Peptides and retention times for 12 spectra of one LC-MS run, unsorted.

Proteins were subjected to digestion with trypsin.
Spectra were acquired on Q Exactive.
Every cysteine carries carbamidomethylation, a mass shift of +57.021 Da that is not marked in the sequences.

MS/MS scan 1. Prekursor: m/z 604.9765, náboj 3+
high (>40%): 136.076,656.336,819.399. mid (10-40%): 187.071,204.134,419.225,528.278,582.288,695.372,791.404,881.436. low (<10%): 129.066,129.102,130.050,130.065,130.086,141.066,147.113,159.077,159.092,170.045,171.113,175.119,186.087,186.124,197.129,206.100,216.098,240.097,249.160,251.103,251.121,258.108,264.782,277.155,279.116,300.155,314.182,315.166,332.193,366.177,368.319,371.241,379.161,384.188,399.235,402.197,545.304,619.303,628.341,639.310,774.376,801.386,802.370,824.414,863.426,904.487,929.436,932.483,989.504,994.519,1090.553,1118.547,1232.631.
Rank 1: RELEQYIGELYSQGK
Certainty: 0.99
Annotated peaks: 147.11 -> y1; 204.13 -> y2; 332.19 -> y3; 419.23 -> y4; 582.29 -> y5; 695.37 -> y6; 824.41 -> y7; 881.44 -> y8; 994.52 -> y9; 399.24 -> b3; 528.28 -> b4; 656.34 -> b5; 819.40 -> b6; 932.48 -> b7; 989.50 -> b8; 1118.55 -> b9; 129.10 -> y1-H2O; 130.09 -> y1-NH3; 186.12 -> y2-H2O; 314.18 -> y3-H2O; 315.17 -> y3-NH3; 402.20 -> y4-NH3; 863.43 -> y8-H2O; 639.31 -> b5-NH3; 801.39 -> b6-H2O; 802.37 -> b6-NH3; 371.24 -> a3; 628.34 -> a5; 791.40 -> a6; 904.49 -> a7; 1090.55 -> a9; 159.08 -> int GE-CO; 171.11 -> int IG; 186.09 -> int QG; 187.07 -> int GE; 216.10 -> int SQ; 240.10 -> int EQ-H2O; 249.16 -> int YI-CO; 251.10 -> int YS; 258.11 -> int EQ; 277.16 -> int YI; 300.16 -> int IGE; 379.16 -> int YSQ; 136.08 -> immonium Y
Eluted at 72.3 min

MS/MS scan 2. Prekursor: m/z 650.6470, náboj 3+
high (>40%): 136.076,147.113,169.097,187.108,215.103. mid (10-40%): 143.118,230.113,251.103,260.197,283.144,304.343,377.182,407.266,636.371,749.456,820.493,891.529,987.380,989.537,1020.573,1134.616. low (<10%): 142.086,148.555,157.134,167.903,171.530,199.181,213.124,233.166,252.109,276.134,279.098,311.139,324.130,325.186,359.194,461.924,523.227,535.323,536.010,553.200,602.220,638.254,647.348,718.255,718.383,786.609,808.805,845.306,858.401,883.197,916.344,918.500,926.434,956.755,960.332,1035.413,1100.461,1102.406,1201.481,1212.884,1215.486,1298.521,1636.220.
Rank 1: VDYDGEHNEAAITQFIK
Certainty: 0.99
Annotated peaks: 147.11 -> y1; 260.20 -> y2; 407.27 -> y3; 535.32 -> y4; 636.37 -> y5; 749.46 -> y6; 820.49 -> y7; 891.53 -> y8; 1020.57 -> y9; 1134.62 -> y10; 215.10 -> b2; 1201.48 -> b11; 187.11 -> a2; 230.11 -> int TQ; 251.10 -> int DY-CO; 252.11 -> int HN; 276.13 -> int QF; 279.10 -> int DY; 324.13 -> int GEH; 377.18 -> int TQF; 136.08 -> immonium Y
Eluted at 134.2 min

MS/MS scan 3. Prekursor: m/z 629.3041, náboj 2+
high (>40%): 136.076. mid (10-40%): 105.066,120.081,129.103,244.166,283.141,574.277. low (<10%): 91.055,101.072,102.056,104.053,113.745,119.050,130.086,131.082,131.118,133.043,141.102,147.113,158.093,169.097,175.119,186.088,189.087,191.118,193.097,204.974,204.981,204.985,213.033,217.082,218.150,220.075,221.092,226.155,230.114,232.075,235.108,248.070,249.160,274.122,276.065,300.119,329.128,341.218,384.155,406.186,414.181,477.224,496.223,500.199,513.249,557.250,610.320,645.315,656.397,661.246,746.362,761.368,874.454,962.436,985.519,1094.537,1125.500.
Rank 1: YGYLDDSTVPK
Certainty: 0.99
Annotated peaks: 147.11 -> y1; 244.17 -> y2; 761.37 -> y7; 874.45 -> y8; 1094.54 -> y10; 221.09 -> b2; 384.16 -> b3; 129.10 -> y1-H2O; 130.09 -> y1-NH3; 226.16 -> y2-H2O; 193.10 -> a2; 189.09 -> int ST; 136.08 -> immonium Y
Eluted at 53.5 min

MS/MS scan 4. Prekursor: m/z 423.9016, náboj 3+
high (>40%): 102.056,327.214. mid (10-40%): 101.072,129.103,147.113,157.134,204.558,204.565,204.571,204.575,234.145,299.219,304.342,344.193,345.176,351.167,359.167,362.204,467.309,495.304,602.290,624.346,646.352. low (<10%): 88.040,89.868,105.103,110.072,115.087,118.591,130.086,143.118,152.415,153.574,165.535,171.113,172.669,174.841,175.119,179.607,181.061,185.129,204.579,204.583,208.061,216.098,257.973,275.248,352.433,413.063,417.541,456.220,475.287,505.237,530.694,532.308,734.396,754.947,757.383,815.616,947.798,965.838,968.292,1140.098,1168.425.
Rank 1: RGIPAENGIQSK
Certainty: 0.99
Annotated peaks: 147.11 -> y1; 234.15 -> y2; 362.20 -> y3; 475.29 -> y4; 532.31 -> y5; 646.35 -> y6; 327.21 -> b3; 495.30 -> b5; 624.35 -> b6; 129.10 -> y1-H2O; 130.09 -> y1-NH3; 344.19 -> y3-H2O; 345.18 -> y3-NH3; 757.38 -> y7-H2O; 299.22 -> a3; 467.31 -> a5; 143.12 -> int GI-CO; 171.11 -> int GI; 216.10 -> int QS; 101.07 -> immonium Q; 102.06 -> immonium E
Eluted at 31.5 min

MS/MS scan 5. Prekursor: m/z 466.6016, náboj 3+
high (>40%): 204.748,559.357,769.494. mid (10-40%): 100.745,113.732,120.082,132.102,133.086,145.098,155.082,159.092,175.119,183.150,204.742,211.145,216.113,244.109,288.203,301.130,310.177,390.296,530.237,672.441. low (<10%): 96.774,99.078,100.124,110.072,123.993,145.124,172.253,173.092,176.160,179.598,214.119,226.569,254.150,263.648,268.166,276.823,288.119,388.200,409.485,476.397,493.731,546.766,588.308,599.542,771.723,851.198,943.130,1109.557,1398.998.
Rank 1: TAGWNVPIGTLLR
Certainty: 0.99
Annotated peaks: 175.12 -> y1; 288.20 -> y2; 559.36 -> y5; 672.44 -> y6; 769.49 -> y7; 173.09 -> b2; 530.24 -> b5; 155.08 -> b2-H2O; 145.10 -> a2; 268.17 -> int PIG; 159.09 -> immonium W
Eluted at 89.1 min

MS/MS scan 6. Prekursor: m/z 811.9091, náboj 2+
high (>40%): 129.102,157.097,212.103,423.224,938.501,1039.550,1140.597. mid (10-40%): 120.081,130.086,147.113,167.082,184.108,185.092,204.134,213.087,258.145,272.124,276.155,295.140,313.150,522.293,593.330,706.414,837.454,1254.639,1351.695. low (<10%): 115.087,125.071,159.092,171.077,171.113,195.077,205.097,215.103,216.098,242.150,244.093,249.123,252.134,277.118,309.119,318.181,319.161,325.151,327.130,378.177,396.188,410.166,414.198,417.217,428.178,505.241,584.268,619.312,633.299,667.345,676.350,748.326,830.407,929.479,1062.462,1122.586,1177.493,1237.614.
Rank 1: GVDPNTTTMLAVFEK
Certainty: 0.99
Annotated peaks: 147.11 -> y1; 276.16 -> y2; 423.22 -> y3; 522.29 -> y4; 593.33 -> y5; 706.41 -> y6; 837.45 -> y7; 938.50 -> y8; 1039.55 -> y9; 1140.60 -> y10; 1254.64 -> y11; 1351.70 -> y12; 676.35 -> y12++; 157.10 -> b2; 272.12 -> b3; 584.27 -> b6; 130.09 -> y1-NH3; 258.15 -> y2-H2O; 1122.59 -> y10-H2O; 1237.61 -> y11-NH3; 619.31 -> y11-NH3++; 667.35 -> y12-H2O++; 129.10 -> a2; 171.11 -> int AV; 184.11 -> int PN-CO; 185.09 -> int DP-CO; 212.10 -> int PN; 213.09 -> int DP; 215.10 -> int VD; 216.10 -> int NT; 249.12 -> int FE-CO; 277.12 -> int FE; 295.14 -> int PNT-H2O; 313.15 -> int PNT; 318.18 -> int AVF; 327.13 -> int DPN; 414.20 -> int PNTT; 417.22 -> int TMLA; 428.18 -> int DPNT; 120.08 -> immonium F
Eluted at 83.8 min

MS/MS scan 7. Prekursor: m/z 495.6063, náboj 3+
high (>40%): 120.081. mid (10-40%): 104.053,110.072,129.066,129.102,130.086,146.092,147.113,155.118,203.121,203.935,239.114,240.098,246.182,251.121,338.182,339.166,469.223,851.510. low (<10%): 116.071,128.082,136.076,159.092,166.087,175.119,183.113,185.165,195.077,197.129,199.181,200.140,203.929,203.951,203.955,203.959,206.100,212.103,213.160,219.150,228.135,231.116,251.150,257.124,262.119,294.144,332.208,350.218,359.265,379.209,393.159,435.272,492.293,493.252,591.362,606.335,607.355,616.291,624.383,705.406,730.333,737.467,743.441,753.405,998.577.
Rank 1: QQVMFNLQHLVK
Certainty: 0.99
Annotated peaks: 147.11 -> y1; 246.18 -> y2; 359.27 -> y3; 624.38 -> y5; 737.47 -> y6; 851.51 -> y7; 998.58 -> y8; 257.12 -> b2; 129.10 -> y1-H2O; 130.09 -> y1-NH3; 607.36 -> y5-NH3; 606.34 -> y10-NH3++; 239.11 -> b2-H2O; 240.10 -> b2-NH3; 338.18 -> b3-H2O; 339.17 -> b3-NH3; 469.22 -> b4-H2O; 616.29 -> b5-H2O; 730.33 -> b6-H2O; 185.17 -> int LV-CO; 200.14 -> int QV-CO; 203.12 -> int VM-CO; 213.16 -> int LV; 228.14 -> int QV; 231.12 -> int VM; 251.15 -> int HL; 262.12 -> int FN; 350.22 -> int HLV; 379.21 -> int LQH; 393.16 -> int MFN; 492.29 -> int LQHL; 493.25 -> int NLQH; 104.05 -> immonium M; 110.07 -> immonium H; 120.08 -> immonium F
Eluted at 72.8 min

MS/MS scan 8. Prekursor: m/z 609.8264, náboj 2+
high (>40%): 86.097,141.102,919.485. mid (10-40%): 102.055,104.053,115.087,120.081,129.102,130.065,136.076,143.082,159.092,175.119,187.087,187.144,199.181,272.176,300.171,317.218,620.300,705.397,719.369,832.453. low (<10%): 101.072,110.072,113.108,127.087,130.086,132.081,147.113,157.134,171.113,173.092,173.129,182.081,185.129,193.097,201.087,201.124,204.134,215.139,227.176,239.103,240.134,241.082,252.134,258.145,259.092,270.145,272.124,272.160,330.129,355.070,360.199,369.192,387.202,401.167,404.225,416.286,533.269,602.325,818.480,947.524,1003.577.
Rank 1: LWSLVSEQTR
Certainty: 0.99
Annotated peaks: 175.12 -> y1; 404.23 -> y3; 533.27 -> y4; 620.30 -> y5; 719.37 -> y6; 832.45 -> y7; 919.49 -> y8; 300.17 -> b2; 387.20 -> b3; 369.19 -> b3-H2O; 272.18 -> a2; 173.13 -> int SL-CO; 201.12 -> int SL; 86.10 -> immonium L/I; 101.07 -> immonium Q; 102.06 -> immonium E; 159.09 -> immonium W
Eluted at 67.7 min

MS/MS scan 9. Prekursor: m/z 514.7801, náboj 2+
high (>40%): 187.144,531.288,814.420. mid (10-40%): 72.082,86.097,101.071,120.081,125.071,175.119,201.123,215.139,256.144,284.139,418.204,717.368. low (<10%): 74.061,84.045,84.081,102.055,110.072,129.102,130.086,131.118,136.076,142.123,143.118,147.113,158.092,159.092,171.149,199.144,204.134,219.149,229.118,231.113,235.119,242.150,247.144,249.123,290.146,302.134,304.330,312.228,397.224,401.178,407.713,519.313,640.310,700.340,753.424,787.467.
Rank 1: TLPWLQDR
Certainty: 0.99
Annotated peaks: 175.12 -> y1; 290.15 -> y2; 418.20 -> y3; 531.29 -> y4; 717.37 -> y5; 814.42 -> y6; 407.71 -> y6++; 215.14 -> b2; 158.09 -> y1-NH3; 401.18 -> y3-NH3; 700.34 -> y5-NH3; 74.06 -> a1; 187.14 -> a2; 242.15 -> int LQ; 256.14 -> int PW-CO; 284.14 -> int PW; 397.22 -> int LPW; 640.31 -> int PWLQD; 84.05 -> immonium Q-NH3; 86.10 -> immonium L/I; 101.07 -> immonium Q; 159.09 -> immonium W
Eluted at 71.1 min

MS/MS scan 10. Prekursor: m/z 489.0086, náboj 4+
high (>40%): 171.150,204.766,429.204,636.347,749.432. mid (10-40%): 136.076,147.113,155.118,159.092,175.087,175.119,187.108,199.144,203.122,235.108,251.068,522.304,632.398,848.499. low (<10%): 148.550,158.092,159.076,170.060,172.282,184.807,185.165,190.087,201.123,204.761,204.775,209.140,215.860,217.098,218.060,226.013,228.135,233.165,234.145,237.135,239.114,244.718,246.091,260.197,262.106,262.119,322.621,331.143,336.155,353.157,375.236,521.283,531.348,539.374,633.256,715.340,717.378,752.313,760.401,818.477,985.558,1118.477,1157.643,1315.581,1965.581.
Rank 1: VVMNNHTATHVLNFSLR
Certainty: 0.99
Annotated peaks: 175.12 -> y1; 375.24 -> y3; 522.30 -> y4; 636.35 -> y5; 749.43 -> y6; 848.50 -> y7; 985.56 -> y8; 1157.64 -> y10; 199.14 -> b2; 158.09 -> y1-NH3; 171.15 -> a2; 353.16 -> int NHT
Eluted at 62.3 min

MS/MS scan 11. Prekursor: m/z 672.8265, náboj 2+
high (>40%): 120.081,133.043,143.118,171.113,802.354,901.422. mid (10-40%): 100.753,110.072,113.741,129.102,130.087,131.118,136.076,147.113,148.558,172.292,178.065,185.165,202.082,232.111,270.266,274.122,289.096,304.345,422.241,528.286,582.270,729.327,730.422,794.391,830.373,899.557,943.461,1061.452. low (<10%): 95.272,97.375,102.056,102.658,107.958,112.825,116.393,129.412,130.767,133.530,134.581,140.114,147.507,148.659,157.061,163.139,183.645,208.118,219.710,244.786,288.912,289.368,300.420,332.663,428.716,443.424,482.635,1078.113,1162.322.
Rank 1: AVICVGYCAGFK
Certainty: 0.99
Annotated peaks: 147.11 -> y1; 422.24 -> y4; 582.27 -> y5; 802.35 -> y7; 901.42 -> y8; 1061.45 -> y9; 171.11 -> b2; 129.10 -> y1-H2O; 130.09 -> y1-NH3; 143.12 -> a2; 274.12 -> int IC; 289.10 -> int CAG; 120.08 -> immonium F; 133.04 -> immonium C(cam); 136.08 -> immonium Y
Eluted at 64.8 min

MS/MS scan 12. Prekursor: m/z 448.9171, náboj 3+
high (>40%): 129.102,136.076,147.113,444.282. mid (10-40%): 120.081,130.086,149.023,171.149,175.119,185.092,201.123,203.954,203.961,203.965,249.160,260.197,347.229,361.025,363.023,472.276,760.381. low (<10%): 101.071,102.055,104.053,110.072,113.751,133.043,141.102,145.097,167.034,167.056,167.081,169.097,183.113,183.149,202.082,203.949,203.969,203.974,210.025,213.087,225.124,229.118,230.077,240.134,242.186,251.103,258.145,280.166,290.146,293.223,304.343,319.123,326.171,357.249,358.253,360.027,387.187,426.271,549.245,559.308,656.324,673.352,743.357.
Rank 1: LKETLSNDPSLK
Certainty: 0.99
Annotated peaks: 147.11 -> y1; 260.20 -> y2; 347.23 -> y3; 444.28 -> y4; 559.31 -> y5; 673.35 -> y6; 760.38 -> y7; 242.19 -> b2; 472.28 -> b4; 129.10 -> y1-H2O; 130.09 -> y1-NH3; 426.27 -> y4-H2O; 656.32 -> y6-NH3; 743.36 -> y7-NH3; 102.06 -> immonium E
Eluted at 39.4 min